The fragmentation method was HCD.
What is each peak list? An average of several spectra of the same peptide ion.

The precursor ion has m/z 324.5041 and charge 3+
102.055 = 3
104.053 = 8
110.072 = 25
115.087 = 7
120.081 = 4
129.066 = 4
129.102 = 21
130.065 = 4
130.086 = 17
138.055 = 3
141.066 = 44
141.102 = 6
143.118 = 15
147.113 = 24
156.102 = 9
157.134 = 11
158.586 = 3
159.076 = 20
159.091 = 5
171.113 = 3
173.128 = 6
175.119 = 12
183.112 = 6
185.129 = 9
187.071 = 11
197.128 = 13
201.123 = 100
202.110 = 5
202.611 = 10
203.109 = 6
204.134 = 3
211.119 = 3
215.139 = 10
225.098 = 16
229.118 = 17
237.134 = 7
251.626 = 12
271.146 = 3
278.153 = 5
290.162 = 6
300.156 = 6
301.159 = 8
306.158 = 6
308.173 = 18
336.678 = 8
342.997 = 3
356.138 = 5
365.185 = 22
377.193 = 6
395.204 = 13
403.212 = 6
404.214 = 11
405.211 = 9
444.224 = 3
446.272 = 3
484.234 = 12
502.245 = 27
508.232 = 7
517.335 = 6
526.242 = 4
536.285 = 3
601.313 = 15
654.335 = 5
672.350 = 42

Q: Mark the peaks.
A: 672.350 y6, 502.245 y4, 110.072 imm(H), 147.113 y1, 365.185 y3, 129.102 y1-18, 159.076 a2, 308.173 int. AVH, 130.086 y1-17, 601.313 y5, 395.204 int. AVHS, 251.626 y4^2, 484.234 y4-18, 187.071 b2, 336.678 y6^2, 301.159 y5^2, 104.053 imm(M), 300.156 b3, 278.153 y2, 654.335 y6-18, 356.138 int. HSM

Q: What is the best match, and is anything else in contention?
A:
  ADIAVHSMK, 99%

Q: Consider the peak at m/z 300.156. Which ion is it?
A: The peak at m/z 300.156 belongs to b3, i.e. the first 3 residues (ADI), charge 1+.

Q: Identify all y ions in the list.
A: y1, y2, y3, y4, y5 and y6.